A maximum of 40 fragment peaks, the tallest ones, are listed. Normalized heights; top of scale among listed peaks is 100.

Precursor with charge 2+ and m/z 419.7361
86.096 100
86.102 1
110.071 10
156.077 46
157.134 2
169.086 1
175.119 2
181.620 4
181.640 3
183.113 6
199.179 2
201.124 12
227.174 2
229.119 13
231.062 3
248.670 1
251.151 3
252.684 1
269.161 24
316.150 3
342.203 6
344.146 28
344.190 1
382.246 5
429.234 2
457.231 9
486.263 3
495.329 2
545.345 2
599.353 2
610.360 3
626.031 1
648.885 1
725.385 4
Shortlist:
* IDDIIIH (99%)
Mods: none; Molecular formula: C38H63N9O12; Theoretical neutral mass: 837.4596 Da; Precursor error: -2.3 ppm; Intensity explained: 90%; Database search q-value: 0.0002; Termini: one end was not made by the enzyme; Order not shown by the fragments: none
Labelled peaks: {"y1+ +H": 156.077, "y2+ +I": 269.161, "y3+ +I": 382.246, "y4+ +I": 495.329, "y5+ +D": 610.360, "y6+ +D": 725.385, "b2+ +ID": 229.119, "b3+ +D": 344.146, "b4+ +I": 457.231, "y2-H2O+": 251.151, "a2+": 201.124, "a3+": 316.150, "a4+": 429.234, "int(II-CO)": 199.179, "int(II)": 227.174, "int(DD)": 231.062, "int(DII)": 342.203, "immonium L/I": 86.096, "immonium H": 110.071}

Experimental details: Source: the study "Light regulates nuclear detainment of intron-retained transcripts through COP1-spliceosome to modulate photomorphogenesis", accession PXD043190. Sample: Arabidopsis thaliana. The sample: genotype: DCS2 overexpression (YFP tag); treatment: immunoprecipitation bait DCS2 (YFP tag). The peptides result from digestion with trypsin. Acquired on Orbitrap Fusion with HCD.